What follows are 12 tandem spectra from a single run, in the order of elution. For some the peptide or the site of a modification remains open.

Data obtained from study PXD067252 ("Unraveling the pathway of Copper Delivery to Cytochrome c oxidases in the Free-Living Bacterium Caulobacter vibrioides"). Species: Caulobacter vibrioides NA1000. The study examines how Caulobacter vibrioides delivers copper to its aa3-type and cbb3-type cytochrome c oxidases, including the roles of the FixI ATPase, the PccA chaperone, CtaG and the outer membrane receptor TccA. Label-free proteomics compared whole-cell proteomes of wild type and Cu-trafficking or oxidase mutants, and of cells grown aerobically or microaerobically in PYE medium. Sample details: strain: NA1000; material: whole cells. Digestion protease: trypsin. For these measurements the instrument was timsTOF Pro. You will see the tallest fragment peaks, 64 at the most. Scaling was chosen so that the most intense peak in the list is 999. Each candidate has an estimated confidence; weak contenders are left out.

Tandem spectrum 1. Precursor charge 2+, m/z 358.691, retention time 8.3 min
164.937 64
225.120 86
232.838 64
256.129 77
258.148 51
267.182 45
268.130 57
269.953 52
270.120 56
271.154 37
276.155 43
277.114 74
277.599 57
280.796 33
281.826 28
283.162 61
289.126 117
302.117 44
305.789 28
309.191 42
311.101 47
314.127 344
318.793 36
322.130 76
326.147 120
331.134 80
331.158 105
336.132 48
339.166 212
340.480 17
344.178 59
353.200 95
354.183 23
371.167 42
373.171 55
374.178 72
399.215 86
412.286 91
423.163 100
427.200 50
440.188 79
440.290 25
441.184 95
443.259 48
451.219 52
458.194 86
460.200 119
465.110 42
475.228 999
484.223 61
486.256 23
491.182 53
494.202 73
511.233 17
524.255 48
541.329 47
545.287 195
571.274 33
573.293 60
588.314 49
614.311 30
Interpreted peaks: nothing assigned
Match: no reliable match

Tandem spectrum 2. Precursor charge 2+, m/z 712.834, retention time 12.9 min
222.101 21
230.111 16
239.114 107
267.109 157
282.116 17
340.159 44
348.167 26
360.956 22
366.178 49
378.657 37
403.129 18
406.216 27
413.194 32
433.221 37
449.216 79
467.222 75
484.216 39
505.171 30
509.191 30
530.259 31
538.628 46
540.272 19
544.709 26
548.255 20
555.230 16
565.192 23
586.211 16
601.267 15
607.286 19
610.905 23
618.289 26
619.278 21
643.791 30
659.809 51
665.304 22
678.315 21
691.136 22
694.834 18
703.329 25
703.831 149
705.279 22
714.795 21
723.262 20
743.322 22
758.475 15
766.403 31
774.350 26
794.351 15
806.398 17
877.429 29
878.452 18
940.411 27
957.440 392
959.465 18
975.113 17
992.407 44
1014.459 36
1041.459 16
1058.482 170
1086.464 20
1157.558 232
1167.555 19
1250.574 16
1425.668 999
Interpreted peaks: nothing assigned
Match: no confident match
Seems to contain ions of: HEVTPNQADEQR (2+, m/z 712.33): b(2) 267.109, b(3) 366.178, b(4) 467.222, y(8) 957.440, y(9) 1058.482, y(10) 1157.558

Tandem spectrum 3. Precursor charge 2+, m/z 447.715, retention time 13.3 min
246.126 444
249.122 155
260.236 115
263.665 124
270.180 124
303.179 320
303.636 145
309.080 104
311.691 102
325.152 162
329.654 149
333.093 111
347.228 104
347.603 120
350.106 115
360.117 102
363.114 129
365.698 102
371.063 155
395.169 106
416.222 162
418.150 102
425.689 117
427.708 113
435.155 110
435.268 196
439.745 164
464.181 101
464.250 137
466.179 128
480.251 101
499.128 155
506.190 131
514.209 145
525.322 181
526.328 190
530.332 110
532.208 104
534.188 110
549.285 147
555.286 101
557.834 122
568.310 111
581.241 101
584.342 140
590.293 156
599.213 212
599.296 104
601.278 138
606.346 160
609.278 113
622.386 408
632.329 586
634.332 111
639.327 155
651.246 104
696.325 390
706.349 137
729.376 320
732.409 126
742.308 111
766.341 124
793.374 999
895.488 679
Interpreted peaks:
y(3) +SIK	347.228
y(5) +DS	549.285
y(6) +M(ox)	696.325
y(7) +P	793.374
y(6)-CH4SO	632.329
y(7)-CH4SO	729.376
Match: TPM(ox)DSSIK - 90%
Cleavages seen: 4 of 7; From protein: 3'(2'),5'-bisphosphate nucleotidase CysQ (cysQ, A0A0H3CCK9); Organism: Caulobacter vibrioides

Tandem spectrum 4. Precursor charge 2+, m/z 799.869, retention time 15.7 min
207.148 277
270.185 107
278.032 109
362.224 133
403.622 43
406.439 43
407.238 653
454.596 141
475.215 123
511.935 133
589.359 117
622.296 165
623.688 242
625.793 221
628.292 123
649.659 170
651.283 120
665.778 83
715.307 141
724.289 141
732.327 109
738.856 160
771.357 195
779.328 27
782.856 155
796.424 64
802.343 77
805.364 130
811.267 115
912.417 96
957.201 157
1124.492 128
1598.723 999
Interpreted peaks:
y(6)	732.327
y(13)(2+)	771.357
b(3) +GIV	270.185
b(4) +H	407.238
b(10)	1124.492
y(6)-NH3	715.307
y(8)-CH4SO	912.417
prec	1598.723
Match: GIVHSEM(ox)PEQDQGR - 90%
Cleavages seen: 5 of 13; From protein: Pirin-like protein CC_0481 (CC_0481, P58112); Organism: Caulobacter vibrioides

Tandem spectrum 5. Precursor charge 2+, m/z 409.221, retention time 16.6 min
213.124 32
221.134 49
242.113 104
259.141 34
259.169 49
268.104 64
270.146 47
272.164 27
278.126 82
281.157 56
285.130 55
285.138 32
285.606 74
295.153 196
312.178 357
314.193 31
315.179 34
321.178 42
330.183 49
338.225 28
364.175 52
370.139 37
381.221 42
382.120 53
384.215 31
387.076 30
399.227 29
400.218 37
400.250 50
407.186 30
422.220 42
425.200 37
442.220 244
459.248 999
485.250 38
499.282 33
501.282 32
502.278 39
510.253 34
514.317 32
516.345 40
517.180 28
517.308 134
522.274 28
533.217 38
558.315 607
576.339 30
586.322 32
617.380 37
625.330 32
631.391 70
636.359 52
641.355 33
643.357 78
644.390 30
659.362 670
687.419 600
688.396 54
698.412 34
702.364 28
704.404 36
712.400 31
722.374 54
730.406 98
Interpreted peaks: nothing assigned
Match: none found

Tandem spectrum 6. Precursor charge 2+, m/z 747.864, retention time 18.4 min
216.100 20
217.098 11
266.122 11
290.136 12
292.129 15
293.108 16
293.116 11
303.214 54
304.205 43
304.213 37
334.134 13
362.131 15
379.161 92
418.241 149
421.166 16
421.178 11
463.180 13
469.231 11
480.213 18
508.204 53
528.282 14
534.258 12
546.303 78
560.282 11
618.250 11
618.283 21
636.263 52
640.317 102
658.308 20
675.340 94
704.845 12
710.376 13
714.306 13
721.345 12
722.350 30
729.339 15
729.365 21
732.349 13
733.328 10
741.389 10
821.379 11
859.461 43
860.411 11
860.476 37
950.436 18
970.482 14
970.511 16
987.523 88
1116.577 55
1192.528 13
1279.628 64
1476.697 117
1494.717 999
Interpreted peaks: nothing assigned
Match: no confident match

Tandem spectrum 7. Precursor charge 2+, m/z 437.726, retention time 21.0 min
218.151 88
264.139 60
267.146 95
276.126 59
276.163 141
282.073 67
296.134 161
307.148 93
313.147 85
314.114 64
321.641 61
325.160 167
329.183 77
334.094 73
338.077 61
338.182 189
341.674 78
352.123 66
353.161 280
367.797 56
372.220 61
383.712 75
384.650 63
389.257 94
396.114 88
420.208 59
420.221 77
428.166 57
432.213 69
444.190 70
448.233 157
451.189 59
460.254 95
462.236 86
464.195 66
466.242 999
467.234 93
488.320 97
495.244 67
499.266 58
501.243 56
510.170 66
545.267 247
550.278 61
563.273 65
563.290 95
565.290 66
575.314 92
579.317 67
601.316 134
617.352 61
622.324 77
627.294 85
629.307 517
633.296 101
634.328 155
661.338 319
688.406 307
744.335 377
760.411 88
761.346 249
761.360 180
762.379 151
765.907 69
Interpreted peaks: nothing assigned
Match: unassigned

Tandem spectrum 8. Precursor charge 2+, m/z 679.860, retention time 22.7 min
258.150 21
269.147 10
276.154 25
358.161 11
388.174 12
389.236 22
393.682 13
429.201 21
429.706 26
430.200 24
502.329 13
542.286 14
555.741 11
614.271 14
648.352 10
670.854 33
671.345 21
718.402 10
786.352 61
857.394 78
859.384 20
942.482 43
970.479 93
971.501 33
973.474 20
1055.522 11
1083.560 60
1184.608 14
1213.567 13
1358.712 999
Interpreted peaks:
b(3) +DLE	358.161
b(4) +A	429.201
b(6) +QG	614.271
b(8) +AT	786.352
prec-H2O(2+)	670.854
prec-NH3(2+)	671.345
prec	1358.712
Match: DLEAQGATLVDVK - 45%

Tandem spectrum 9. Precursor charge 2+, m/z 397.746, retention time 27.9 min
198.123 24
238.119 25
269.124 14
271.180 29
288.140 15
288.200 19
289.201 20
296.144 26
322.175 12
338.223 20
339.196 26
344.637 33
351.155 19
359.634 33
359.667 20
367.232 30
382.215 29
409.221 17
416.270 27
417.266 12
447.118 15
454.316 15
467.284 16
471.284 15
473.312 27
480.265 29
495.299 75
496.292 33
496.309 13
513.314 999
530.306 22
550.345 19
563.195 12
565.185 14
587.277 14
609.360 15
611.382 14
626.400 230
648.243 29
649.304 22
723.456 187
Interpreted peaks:
y(2) +LR	288.200
y(4) +PQ	513.314
y(5) +L	626.400
y(6) +P	723.456
y(2)-NH3	271.180
y(4)-NH3	496.292
Match: APLPQLR - 75%

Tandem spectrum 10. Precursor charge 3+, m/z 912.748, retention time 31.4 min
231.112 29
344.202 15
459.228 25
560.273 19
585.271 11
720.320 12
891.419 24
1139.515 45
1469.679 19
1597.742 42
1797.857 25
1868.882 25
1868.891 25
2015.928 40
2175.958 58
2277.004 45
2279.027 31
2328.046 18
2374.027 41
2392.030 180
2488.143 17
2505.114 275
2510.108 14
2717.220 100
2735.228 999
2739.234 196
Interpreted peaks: nothing assigned
Match: none found
Seems to contain ions of: MVLDTC(cam)M(ox)ATVGAVSNPDHM(ox)NQNLGK (3+, m/z 912.42): b(3) 344.202, b(4) 459.228, b(5) 560.273, y(13) 1469.679, y(15) 1597.742, y(17) 1797.857, y(18) 1868.891, y(19) 2015.928, y(20) 2175.958, y(21) 2277.004, y(22) 2392.030, y(23) 2505.114

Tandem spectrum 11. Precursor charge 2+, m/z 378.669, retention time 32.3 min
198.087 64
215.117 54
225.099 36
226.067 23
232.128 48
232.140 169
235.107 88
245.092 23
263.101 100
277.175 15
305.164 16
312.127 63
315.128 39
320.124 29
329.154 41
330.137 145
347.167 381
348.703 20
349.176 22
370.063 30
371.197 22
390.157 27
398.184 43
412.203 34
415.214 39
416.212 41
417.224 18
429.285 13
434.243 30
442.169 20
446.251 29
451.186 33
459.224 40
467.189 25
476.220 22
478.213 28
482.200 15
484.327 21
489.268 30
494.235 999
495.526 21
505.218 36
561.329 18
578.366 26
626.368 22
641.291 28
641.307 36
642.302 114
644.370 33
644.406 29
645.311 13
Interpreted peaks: nothing assigned
Match: unidentified

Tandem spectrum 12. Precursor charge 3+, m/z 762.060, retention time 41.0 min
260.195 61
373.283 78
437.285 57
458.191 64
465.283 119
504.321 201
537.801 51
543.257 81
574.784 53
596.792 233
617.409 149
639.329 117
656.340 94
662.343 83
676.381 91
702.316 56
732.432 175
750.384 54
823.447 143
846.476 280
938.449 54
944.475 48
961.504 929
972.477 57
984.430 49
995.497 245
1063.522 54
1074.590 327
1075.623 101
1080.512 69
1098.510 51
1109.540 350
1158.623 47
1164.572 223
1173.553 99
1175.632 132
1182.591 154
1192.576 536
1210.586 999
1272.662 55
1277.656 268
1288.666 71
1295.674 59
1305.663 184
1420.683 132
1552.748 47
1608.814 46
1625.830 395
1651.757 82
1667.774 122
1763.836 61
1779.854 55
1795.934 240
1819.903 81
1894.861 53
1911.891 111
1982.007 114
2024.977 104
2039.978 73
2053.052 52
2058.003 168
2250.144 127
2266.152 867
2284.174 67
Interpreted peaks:
y(2) +IK	260.195
y(3) +L	373.283
y(4) +M	504.321
y(5) +I	617.409
y(6) +D	732.432
y(7) +N	846.476
y(8) +D	961.504
y(9) +L	1074.590
y(9)(2+)	537.801
y(10) +T	1175.632
b(4)	465.283
b(6) +PN	676.381
b(7) +F	823.447
b(16)	1779.854
y(8)-NH3	944.475
y(10)-NH3	1158.623
y(11)-NH3	1272.662
y(18)-NH3	2039.978
b(11)-NH3	1192.576
b(11)-NH3(2+)	596.792
b(12)-NH3	1305.663
b(13)-NH3	1420.683
a(4)	437.285
int. LDND	458.191
Match: IITHPNFNGNTLDNDIMLIK picked at isotope +1 - 90%
Cleavages seen: 12 of 19
Probable co-eluting peptide: DLAWGIPVAQDGVPRPGFEEK (3+, m/z 761.06): b(5) 543.257, b(6) 656.340, y(15) 1625.830, y(17) 1795.934, y(18) 1982.007, y(19) 2053.052